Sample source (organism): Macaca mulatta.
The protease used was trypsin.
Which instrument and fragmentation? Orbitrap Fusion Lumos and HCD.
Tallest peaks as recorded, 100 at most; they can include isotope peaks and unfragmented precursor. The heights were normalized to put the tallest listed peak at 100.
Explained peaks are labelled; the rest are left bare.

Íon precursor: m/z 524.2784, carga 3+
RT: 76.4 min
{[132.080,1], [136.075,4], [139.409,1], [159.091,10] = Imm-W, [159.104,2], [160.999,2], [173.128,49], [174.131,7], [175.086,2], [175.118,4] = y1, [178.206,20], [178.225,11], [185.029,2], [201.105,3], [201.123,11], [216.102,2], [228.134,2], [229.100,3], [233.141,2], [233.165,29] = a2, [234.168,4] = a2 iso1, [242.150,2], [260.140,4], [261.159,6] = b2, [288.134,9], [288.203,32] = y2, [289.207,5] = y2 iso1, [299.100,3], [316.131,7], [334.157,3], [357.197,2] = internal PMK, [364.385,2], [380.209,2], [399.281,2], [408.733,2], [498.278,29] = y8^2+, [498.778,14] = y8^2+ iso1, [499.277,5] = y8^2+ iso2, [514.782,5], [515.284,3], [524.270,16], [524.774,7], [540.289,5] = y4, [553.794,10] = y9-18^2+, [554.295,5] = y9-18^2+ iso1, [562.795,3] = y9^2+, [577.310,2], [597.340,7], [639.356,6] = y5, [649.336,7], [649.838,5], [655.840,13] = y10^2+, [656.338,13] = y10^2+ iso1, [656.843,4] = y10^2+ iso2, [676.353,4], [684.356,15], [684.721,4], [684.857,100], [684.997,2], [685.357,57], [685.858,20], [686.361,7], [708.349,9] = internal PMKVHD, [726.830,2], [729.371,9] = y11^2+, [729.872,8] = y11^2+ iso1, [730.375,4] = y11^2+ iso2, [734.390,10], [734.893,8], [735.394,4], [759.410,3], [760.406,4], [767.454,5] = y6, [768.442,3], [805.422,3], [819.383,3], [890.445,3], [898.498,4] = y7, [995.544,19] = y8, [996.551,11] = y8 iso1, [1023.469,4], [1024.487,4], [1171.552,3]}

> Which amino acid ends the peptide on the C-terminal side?
Arginine (R)

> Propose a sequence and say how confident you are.
LFWEPMKVHDIR (99%)

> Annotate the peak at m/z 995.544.
The m/z 995.544 peak is y8, meaning the last 8 residues (PMKVHDIR), charge 1+.

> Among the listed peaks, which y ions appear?
y1, y2, y4, y5, y6, y7, y8, y9, y10 and y11.